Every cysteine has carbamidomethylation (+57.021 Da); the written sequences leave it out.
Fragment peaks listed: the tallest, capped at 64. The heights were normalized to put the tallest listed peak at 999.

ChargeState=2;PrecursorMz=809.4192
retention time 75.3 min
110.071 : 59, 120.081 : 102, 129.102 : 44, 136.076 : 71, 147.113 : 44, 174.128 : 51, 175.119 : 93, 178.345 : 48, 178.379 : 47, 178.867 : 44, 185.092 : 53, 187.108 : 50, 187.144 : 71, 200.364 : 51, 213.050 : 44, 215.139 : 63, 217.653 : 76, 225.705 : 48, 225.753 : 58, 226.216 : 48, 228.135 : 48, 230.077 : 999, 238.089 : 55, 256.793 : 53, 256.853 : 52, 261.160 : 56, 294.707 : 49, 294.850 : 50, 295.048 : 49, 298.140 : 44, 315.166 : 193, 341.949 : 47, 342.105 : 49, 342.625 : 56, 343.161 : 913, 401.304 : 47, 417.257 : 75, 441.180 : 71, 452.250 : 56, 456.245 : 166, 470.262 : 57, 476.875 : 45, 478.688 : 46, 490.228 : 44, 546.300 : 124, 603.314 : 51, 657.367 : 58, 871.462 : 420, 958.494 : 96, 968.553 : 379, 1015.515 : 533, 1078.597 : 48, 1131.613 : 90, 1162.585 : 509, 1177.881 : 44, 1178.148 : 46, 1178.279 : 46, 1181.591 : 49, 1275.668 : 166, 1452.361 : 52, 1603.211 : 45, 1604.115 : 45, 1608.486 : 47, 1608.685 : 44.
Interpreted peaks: [(175.119, "y1 +R"), (417.257, "y2 +K(gg)"), (546.300, "y3 +E"), (871.462, "y6 +PLD"), (958.494, "y7 +S"), (1015.515, "y8 +G"), (1162.585, "y9 +F"), (1275.668, "y10 +L"), (230.077, "b2 +DN"), (343.161, "b3 +I"), (456.245, "b4 +L"), (603.314, "b5 +F"), (213.050, "b2-NH3"), (315.166, "a3"), (185.092, "int(SP)"), (228.135, "int(NI)"), (261.160, "int(LF)"), (120.081, "imm F")]
Leading candidate: DNILFGSPLDEK(gg)R - secure
Chemical formula: C70H112N20O24; Calculated monoisotopic mass: 1616.8158 Da; Precursor mass error: +4.9 ppm; Intensity explained: 63%; Backbone bonds with an ion: 9 of 12; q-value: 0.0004; Source protein: Multidrug resistance-associated abc transporter (A0A0F7SNI4); Organism: Phaffia rhodozyma; Neutral mass: 1616.824 Da

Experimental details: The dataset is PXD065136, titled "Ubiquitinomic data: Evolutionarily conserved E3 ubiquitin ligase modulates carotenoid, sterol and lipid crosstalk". The sample derives from Phaffia rhodozyma. The protein sample was treated with trypsin for digestion. For these measurements the instrument was Q Exactive HF-X and fragmentation was done by HCD.